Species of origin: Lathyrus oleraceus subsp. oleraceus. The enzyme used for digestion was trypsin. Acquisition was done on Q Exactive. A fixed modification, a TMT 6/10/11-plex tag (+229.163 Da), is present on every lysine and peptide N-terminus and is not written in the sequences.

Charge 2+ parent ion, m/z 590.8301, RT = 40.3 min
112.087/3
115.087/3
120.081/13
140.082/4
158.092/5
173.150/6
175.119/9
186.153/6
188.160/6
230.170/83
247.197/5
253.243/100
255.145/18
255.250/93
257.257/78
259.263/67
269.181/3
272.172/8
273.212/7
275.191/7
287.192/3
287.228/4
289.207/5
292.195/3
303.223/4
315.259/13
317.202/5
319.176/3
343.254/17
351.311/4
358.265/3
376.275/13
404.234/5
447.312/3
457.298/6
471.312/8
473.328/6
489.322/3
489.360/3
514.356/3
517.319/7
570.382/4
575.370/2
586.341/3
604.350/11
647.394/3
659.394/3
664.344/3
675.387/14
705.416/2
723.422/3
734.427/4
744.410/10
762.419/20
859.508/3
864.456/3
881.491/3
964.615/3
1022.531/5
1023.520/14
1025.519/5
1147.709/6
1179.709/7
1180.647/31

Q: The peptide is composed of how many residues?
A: 9 residues long.

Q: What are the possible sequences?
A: SSLSASFPR - near certain, 99%

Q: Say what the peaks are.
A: 230.170 -> cleaved tag | 1180.647 -> precursor | 762.419 -> b6 | 255.145 -> y2-NH3 | 675.387 -> b5 | 120.081 -> immonium F | 604.350 -> b4 | 744.410 -> b6-H2O | 175.119 -> y1 | 272.172 -> y2 | 517.319 -> b3 | 158.092 -> y1-NH3 | 317.202 -> b1 | 404.234 -> b2 | 289.207 -> a1 | 734.427 -> a6 | 586.341 -> b4-H2O | 489.322 -> a3 | 112.087 -> immonium R-NH3 | 647.394 -> a5 | 864.456 -> y8 | 664.344 -> y6

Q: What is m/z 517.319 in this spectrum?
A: What appears at m/z 517.319 is b3, namely the first 3 residues (SSL), charge 1+.

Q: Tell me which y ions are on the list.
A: y1, y2, y6 and y8.